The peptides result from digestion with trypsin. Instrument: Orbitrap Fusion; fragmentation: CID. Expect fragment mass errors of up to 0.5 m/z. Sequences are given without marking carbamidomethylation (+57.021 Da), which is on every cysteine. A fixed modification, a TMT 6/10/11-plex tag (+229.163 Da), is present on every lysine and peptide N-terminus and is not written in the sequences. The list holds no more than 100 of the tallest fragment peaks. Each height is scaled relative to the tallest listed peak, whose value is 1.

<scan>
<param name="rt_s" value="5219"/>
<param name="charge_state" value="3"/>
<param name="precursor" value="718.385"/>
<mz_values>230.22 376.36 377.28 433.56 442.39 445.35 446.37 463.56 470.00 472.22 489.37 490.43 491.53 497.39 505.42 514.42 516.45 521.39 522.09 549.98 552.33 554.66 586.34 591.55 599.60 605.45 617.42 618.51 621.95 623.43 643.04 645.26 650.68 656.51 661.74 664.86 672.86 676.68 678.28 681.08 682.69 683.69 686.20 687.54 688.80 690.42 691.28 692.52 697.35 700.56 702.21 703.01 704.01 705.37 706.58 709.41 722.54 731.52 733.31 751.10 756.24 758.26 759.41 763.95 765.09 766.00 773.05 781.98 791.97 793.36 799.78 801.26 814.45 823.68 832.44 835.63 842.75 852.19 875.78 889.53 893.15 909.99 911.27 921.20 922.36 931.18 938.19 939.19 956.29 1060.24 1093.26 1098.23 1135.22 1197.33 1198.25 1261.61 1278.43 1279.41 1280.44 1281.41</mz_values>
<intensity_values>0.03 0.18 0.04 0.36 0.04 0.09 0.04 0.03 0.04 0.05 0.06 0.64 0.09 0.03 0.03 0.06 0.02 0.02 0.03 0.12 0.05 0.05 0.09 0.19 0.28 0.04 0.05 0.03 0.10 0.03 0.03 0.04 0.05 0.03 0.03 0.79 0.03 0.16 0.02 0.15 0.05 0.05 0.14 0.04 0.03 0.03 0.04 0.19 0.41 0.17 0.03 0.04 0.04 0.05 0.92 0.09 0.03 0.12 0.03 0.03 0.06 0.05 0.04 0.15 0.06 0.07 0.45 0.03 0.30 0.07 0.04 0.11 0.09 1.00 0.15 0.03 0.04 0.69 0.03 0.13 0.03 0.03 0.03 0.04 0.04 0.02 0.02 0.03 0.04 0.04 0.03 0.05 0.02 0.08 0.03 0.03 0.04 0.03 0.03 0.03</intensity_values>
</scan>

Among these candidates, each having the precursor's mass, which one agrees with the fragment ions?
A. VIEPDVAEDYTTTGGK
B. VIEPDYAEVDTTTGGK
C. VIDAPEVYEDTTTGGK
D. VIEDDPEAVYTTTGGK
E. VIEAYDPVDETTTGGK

(D)

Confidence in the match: 99%
Annotation:
- 376.36: y1
- 433.56: y2
- 490.43: y3
- 591.55: y4
- 692.52: y5
- 791.97: y13^2
- 442.39: b2
- 801.26: b5
- 549.98: b8^2
- 599.60: b9^2
- 681.08: b10^2
- 731.52: b11^2
- 832.44: b13^2
- 889.53: b15^2
- 773.05: b12-H2O^2
- 823.68: b13-H2O^2
- 852.19: b14-H2O^2
- 377.28: y1 isotope
- 491.53: y3 isotope